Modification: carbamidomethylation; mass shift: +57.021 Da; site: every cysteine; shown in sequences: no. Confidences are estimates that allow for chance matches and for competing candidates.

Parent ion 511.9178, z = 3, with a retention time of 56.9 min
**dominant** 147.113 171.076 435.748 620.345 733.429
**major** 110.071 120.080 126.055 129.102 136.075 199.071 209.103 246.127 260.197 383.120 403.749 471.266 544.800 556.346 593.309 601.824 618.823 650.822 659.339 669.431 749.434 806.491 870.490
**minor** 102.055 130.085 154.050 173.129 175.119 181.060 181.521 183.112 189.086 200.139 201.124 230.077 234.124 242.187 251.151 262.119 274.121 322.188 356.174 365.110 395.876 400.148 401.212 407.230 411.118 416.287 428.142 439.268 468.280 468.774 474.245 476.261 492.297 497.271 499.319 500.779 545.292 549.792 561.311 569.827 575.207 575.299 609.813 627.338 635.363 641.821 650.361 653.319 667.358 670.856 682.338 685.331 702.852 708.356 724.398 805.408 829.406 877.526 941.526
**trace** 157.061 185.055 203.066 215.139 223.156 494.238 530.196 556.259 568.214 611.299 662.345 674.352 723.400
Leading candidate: ESDNFAHLGM[Oxidation]GVLK (prob. 0.99)
Modified residues: oxidation on M10
Elemental formula: C66H104N18O22S
Share of listed intensity explained: 63%
Bonds covered: 11 of 13
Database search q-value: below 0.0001
Protein match: Uncharacterized protein (TGME49_312420, S8EY22)
Neutral mass: 1532.732 Da
Order taken from the database: G9-M10, G11-V12
Matched peaks: a1 (102.055), H immonium (110.071), F immonium (120.080), y1-H2O (129.102), y1-NH3 (130.085), y1 (147.113), internal-SD-H2O (185.055), a2 (189.086), b2-H2O (199.071), internal-SD (203.066), internal-AH (209.103), internal-HL-CO (223.156), internal-DN (230.077), internal-NF-CO (234.124), y2-H2O (242.187), internal-HL (251.151), y2 (260.197), internal-NF (262.119), internal-AHL (322.188), internal-FAH (356.174), y8-CH4SO++ (403.749), y4 (416.287), b4-H2O (428.142), y8++ (435.748), y9-CH4SO++ (439.268), y9++ (471.266), y10++ (544.800), y6-CH4SO (556.346), y11-CH4SO++ (569.827), b5-H2O (575.207), y11-NH3++ (593.309), y11++ (601.824), y6 (620.345), y12-CH4SO++ (627.338), y12-NH3++ (650.822), y12++ (659.339), y7-CH4SO (669.431), y13-CH4SO++ (670.856), y13++ (702.852), y7 (733.429), y8-CH4SO (806.491), y8 (870.490), y9-CH4SO (877.526), y9 (941.526)

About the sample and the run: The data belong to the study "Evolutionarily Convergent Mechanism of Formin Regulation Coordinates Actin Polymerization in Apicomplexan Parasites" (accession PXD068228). The biological material was derived from Toxoplasma gondii ME49. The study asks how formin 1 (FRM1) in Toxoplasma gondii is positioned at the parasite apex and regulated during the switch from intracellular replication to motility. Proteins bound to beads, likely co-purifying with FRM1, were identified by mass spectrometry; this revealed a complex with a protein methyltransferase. Digestion of the proteins employed trypsin. The instrument in this experiment was Orbitrap Eclipse.